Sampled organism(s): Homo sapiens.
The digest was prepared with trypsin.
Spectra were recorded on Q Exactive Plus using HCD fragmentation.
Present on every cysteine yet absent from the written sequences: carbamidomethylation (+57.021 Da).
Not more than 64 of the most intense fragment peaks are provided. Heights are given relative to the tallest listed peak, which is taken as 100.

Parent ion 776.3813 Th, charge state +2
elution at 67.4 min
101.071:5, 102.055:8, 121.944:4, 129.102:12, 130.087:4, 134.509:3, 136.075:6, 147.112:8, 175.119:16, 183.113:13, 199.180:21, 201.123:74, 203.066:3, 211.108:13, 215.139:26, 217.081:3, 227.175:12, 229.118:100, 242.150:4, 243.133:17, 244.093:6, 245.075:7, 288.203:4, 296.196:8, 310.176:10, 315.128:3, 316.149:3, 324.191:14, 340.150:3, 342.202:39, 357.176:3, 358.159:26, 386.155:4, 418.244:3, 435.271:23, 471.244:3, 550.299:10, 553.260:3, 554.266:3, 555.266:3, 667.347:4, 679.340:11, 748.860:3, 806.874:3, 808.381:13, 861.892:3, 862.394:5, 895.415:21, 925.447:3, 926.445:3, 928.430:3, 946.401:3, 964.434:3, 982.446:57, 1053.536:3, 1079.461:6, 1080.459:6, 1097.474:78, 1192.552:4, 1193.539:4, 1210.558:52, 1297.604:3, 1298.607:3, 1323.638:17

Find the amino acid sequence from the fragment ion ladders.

The precursor m/z of 776.3813 at charge 2+ translates to a neutral mass of 1550.748 Da.

The y ions, taken from the C-terminus, build up from water plus a proton (19.018):
y1 175.119: +156.101 = R
y2 288.203: +113.084 = L/I
y3 435.271: +147.068 = F
y4 550.299: +115.028 = D
y5 679.340: +129.041 = E
y6 808.381: +129.041 = E
y7 895.415: +87.034 = S
y8 982.446: +87.031 = S
y9 1097.474: +115.028 = D
y10 1210.558: +113.084 = L/I
y11 1323.638: +113.080 = L/I
Spacing between the final y ion and MH+: 228.12 = a gap (could be D + L/I, or E + V, in either order)

We read the b series from the N-terminus, starting from a proton (1.007):
b2 229.118: +228.111 = a gap (could be D + L/I, or E + V, or M + P, in either order)
b3 342.202: +113.084 = L/I

These steps get as far as [gap 228.111]LLDSSEEDFLR, leaving the gaps open. Read L as L or I.

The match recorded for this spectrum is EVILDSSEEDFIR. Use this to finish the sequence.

The gap of 228.111 is EV, calculated 228.111.
The peptide's calculated mass is 1550.746 Da.

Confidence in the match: 99%
What each peak is: a1 at 102.055, y1 at 175.119, IL-CO internal at 199.180, a2 at 201.123, DS internal at 203.066, b2-H2O at 211.108, SE internal at 217.081, IL internal at 227.175, b2 at 229.118, ED internal at 245.075, y2 at 288.203, LDS internal at 316.149, b3-H2O at 324.191, b3 at 342.202, y3-NH3 at 418.244, y3 at 435.271, y4 at 550.299, y5 at 679.340, y6 at 808.381, y7 at 895.415, y8-H2O at 964.434, y8 at 982.446, y9-H2O at 1079.461, y9-H2O isotope at 1080.459, y9 at 1097.474, y10-H2O at 1192.552, y10-NH3 at 1193.539, y10 at 1210.558, y11 at 1323.638